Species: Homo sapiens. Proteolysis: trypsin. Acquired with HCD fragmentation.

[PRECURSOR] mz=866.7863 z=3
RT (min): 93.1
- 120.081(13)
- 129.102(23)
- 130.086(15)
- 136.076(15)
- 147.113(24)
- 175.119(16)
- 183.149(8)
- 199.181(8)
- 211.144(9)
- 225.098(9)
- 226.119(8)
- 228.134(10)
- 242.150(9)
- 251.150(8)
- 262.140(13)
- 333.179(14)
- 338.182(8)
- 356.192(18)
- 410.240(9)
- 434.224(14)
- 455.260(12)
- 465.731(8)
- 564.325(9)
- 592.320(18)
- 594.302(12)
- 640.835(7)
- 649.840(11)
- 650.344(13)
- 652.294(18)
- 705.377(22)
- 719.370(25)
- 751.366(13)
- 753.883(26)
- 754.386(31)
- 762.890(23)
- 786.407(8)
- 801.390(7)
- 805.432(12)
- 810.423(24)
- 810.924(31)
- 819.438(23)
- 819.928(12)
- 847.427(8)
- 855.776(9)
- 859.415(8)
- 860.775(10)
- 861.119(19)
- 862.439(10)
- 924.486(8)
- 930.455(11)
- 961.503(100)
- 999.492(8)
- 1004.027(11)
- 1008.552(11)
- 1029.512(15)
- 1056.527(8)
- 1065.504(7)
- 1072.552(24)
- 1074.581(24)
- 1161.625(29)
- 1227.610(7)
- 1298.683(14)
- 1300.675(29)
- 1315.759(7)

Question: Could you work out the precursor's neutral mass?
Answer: 2597.337 Da; that is (m/z − 1.00728) times 3.

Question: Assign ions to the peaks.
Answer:
- 129.102: y1-H2O+
- 130.086: y1-NH3+
- 147.113: y1+
- 183.149: int. LP-CO
- 211.144: int. LP
- 225.098: int. SH
- 228.134: int. LN
- 242.150: b3+
- 251.150: int. LH
- 262.140: y2+
- 333.179: y3+
- 338.182: b4-H2O+
- 356.192: b4+
- 434.224: y4+
- 455.260: b5+
- 465.731: b9++
- 564.325: a6+
- 592.320: b6+
- 594.302: b12++
- 640.835: y12-H2O++
- 649.840: y12++
- 650.344: y12++ isotope
- 652.294: y6+
- 719.370: b14++
- 751.366: y7+
- 753.883: b15-H2O++
- 754.386: b15-NH3++
- 762.890: b15++
- 786.407: y22+++
- 810.423: b16-H2O++
- 810.924: b16-NH3++
- 819.438: b16++
- 847.427: y8-NH3+
- 860.775: precursor-H2O+++
- 861.119: precursor-NH3+++
- 924.486: b18++
- 930.455: b9+
- 961.503: y9+
- 1004.027: y19++
- 1008.552: b20-H2O++
- 1029.512: b10+
- 1072.552: y20++
- 1074.581: y10+
- 1161.625: y11+
- 1298.683: y12+
- 1300.675: b13+

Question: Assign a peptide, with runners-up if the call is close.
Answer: {"AGLNVHNSHVTGLHSLPIVSMTADK": "firm"}